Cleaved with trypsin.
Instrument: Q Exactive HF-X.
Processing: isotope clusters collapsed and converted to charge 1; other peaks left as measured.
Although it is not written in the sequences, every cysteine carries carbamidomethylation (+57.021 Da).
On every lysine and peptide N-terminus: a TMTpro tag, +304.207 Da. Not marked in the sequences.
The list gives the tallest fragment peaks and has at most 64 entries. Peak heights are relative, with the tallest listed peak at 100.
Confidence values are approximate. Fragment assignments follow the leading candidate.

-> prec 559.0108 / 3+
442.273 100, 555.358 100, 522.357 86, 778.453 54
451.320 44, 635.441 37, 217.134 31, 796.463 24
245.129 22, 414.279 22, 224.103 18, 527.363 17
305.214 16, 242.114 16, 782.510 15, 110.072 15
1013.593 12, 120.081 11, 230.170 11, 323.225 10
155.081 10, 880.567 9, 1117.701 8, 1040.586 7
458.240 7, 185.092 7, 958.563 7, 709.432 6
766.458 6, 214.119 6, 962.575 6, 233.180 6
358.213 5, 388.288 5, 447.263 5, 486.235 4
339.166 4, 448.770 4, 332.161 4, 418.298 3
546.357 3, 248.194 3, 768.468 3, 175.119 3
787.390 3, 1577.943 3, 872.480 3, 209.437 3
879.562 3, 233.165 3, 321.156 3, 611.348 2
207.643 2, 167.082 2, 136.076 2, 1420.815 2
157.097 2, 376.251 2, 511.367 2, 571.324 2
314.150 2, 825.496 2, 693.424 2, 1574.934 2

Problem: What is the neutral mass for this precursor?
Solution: Neutral mass = 3 × (m/z − 1.00728) = 1674.011 Da.

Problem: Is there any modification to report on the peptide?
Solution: No reportable modification.

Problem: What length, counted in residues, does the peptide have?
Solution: Residue count: 10.

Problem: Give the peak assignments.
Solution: 451.320 y1+ +K | 522.357 y2+ +A | 635.441 y3+ +I | 782.510 y4+ +F | 879.562 y5+ +P | 442.273 b1+ +H | 555.358 b2+ +I | 709.432 b4+ +PG | 796.463 b5+ +S | 447.263 b6++ +P | 1040.586 b7+ +F | 778.453 b5-H2O+ | 414.279 a1+ | 527.363 a2+ | 768.468 a5+ | 155.081 PG internal | 157.097 SP-CO internal | 167.082 SP-H2O internal | 185.092 SP internal | 217.134 PF-CO internal | 224.103 PGS-H2O internal | 242.114 PGS internal | 245.129 PF internal | 314.150 SPF-H2O internal | 332.161 SPF internal | 339.166 PGSP internal | 358.213 PFI internal | 486.235 PGSPF internal | 110.072 imm H | 120.081 imm F | 305.214 tag ion

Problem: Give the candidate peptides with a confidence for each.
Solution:
- HIPGSPFIAK (99%)

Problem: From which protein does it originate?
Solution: Filamin-B isoform X1 (FLNB, A0A9F2NB81), residues 1931 to 1940.

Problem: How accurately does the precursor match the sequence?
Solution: Calculated m/z: 559.0111; error: -0.5 ppm.